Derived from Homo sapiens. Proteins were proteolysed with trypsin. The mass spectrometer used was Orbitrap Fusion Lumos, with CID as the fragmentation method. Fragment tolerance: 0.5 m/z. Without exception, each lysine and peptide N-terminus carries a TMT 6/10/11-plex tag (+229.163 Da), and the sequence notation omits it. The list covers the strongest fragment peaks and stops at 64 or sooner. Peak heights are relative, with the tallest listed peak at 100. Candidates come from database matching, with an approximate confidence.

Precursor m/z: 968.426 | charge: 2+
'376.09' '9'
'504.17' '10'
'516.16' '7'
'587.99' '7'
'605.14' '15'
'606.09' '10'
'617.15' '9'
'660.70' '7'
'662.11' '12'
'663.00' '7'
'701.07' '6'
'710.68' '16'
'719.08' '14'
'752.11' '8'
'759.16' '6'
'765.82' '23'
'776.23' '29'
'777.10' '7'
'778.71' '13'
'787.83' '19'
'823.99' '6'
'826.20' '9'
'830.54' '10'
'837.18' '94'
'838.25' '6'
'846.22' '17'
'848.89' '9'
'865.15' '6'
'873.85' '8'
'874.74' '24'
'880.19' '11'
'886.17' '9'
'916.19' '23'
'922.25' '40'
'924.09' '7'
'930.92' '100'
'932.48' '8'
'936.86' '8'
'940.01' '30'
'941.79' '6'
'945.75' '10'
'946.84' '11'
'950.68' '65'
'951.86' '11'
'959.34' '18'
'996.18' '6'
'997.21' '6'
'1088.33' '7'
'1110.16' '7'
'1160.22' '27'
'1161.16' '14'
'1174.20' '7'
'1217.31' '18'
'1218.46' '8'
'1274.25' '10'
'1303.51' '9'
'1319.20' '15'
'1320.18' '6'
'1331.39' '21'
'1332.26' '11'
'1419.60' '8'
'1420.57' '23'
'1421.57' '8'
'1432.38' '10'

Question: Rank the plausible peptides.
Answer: GFGDGYNGYGGGPGGGNFG [confident]

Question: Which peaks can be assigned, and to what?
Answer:
y4-H2O	376.09
y7	605.14
y8	662.11
y9-H2O	701.07
y9	719.08
y10-NH3	759.16
y10	776.23
y10 M+1	777.10
b6	826.20
b7-H2O	922.25
b7	940.01
precursor-H2O++	959.34
y12	996.18
b8	997.21
y13	1110.16
b9	1160.22
b9 M+1	1161.16
b10	1217.31
b10 M+1	1218.46
b11	1274.25
b12	1331.39
b12 M+1	1332.26

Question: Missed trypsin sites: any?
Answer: Missed cleavages: none.